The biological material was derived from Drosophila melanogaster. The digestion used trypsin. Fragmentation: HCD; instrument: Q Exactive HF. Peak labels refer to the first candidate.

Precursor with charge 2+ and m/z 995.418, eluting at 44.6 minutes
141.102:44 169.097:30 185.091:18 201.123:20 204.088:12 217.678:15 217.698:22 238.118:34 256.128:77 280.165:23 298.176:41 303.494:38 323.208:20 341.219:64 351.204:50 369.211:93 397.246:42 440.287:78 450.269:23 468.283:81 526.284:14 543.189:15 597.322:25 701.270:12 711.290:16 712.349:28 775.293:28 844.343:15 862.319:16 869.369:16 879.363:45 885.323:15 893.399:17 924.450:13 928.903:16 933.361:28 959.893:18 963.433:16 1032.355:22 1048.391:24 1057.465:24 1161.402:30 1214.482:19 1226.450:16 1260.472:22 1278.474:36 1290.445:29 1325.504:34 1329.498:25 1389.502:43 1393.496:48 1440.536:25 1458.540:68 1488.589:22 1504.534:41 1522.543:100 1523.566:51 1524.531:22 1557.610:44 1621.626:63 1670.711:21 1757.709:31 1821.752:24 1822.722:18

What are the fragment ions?
a2 = 141.10 | b2 = 169.10 | PS internal = 185.09 | SL internal = 201.12 | b3-H2O = 238.12 | b3 = 256.13 | PSL-H2O internal = 280.17 | PSL internal = 298.18 | a4 = 341.22 | b4-H2O = 351.20 | b4 = 369.21 | PSLV internal = 397.25 | a5 = 440.29 | b5-H2O = 450.27 | b5 = 468.28 | PSLVE internal = 526.28 | HM(+15.99)EE internal = 543.19 | b6 = 597.32 | y6-CH4SO = 711.29 | b7 = 712.35 | y6 = 775.29 | y7 = 862.32 | b16++ = 879.36 | b17++ = 928.90 | y8 = 933.36 | y17++ = 959.89 | y9 = 1048.39 | b10 = 1057.47 | y11-CH4SO = 1214.48 | y11-H2O = 1260.47 | y11 = 1278.47 | y12-CH4SO = 1329.50 | y12 = 1393.50 | y13-CH4SO = 1458.54 | y13-H2O = 1504.53 | y13 = 1522.54 | y14-CH4SO = 1557.61 | y14 = 1621.63 | b16 = 1757.71 | y16 = 1821.75

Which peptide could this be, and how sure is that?
APSLVEDTEDASHM(+15.99)EEVD
Confidence: 98%
Other candidates: none in contention

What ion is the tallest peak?
The peak at m/z 1522.543 is the ion y13, which here means the last 13 residues (EDTEDASHMEEVD), charge 1+.

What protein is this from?
Heat shock protein 83 (Hsp83, P02828), residues 700 to 717.

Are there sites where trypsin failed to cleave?
Zero missed sites.